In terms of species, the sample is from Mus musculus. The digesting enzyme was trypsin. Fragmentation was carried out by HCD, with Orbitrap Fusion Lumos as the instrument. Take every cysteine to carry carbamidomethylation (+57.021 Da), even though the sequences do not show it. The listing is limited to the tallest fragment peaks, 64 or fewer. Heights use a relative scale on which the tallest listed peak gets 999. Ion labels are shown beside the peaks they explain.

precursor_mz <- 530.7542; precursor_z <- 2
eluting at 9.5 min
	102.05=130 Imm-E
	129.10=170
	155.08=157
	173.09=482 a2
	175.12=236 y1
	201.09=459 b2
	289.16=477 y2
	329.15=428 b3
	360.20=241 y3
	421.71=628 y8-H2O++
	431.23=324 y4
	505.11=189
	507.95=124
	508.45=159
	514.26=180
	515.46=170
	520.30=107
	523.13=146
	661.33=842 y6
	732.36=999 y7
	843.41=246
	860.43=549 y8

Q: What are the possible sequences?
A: AEQAETAANR (99%)

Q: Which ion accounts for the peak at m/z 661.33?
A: m/z 661.33: y6, the last 6 residues (ETAANR), charge 1+.

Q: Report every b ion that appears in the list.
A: b2 and b3.